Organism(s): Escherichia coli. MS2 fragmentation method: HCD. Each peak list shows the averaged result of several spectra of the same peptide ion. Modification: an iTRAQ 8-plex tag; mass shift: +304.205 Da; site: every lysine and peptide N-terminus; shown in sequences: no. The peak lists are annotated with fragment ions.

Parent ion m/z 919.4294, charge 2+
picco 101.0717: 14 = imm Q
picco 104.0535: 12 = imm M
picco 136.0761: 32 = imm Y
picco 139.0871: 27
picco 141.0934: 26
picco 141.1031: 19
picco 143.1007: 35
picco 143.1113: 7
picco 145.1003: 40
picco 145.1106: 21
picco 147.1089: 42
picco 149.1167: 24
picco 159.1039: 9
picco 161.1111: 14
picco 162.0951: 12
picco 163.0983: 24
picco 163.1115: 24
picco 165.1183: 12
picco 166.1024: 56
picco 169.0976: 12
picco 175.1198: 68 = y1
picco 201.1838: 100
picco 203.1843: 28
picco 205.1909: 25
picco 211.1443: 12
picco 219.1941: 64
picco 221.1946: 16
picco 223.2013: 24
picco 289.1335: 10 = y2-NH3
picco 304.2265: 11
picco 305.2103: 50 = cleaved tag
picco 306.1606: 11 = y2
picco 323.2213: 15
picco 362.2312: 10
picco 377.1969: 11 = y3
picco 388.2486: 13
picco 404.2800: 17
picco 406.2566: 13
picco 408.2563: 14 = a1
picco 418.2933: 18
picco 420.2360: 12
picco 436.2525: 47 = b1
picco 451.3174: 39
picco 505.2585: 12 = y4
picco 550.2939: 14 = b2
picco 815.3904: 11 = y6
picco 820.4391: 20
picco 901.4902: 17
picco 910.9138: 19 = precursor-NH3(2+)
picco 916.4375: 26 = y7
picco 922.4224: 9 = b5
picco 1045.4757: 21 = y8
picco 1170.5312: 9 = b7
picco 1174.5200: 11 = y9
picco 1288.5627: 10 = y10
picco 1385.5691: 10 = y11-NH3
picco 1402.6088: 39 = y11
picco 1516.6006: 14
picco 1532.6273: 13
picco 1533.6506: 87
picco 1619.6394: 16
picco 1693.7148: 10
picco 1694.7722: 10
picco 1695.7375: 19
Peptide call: MNNEETFYQAMR
Chance of being right: 0.99
Runners-up: n/a
Molecular formula: C71[13C]7H120N21[15N]O25S2
Calculated monoisotopic mass: 1836.8442 Da
Share of listed intensity explained: 31%
Species: Escherichia coli
Order not fixed by the main ion series: none